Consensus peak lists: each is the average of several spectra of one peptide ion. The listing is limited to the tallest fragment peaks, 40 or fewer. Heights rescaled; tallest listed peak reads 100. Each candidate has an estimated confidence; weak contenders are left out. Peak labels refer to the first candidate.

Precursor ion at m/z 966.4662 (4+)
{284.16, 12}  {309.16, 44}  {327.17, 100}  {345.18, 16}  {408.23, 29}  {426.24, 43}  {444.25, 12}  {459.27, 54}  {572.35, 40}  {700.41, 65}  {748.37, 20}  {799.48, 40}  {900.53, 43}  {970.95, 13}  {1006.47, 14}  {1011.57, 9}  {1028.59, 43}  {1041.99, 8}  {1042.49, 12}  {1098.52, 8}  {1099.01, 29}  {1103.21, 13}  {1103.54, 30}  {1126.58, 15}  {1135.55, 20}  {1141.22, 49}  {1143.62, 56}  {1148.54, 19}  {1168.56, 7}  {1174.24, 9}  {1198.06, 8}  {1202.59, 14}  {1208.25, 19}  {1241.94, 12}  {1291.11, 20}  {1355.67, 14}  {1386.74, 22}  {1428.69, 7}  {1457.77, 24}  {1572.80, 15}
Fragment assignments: 459.27 = y4; 572.35 = y5; 700.41 = y6; 799.48 = y7; 900.53 = y8; 1011.57 = y9-NH3; 1028.59 = y9; 1126.58 = y10-NH3; 1135.55 = b33+++; 1143.62 = y10; 1386.74 = y13; 1457.77 = y14; 1572.80 = y15
ID: PTT[Phospho]VN[Deamidated]GGTVHFKGEVVNAAC[Carbamidomethyl]AVDAGSVDQTVQLGQVR
Confidence: 35%
Not ruled out: PT[Phospho]TVN[Deamidated]GGTVHFKGEVVNAAC[Carbamidomethyl]AVDAGSVDQTVQLGQVR (30%); PTTVN[Deamidated]GGT[Phospho]VHFKGEVVNAAC[Carbamidomethyl]AVDAGSVDQTVQLGQVR (15%); PTTVNGGT[Phospho]VHFKGEVVN[Deamidated]AAC[Carbamidomethyl]AVDAGSVDQTVQLGQVR (5%)
Too few site-determining ions to place the modification firmly.

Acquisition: Organism: Escherichia coli. Precursor fragmentation: HCD.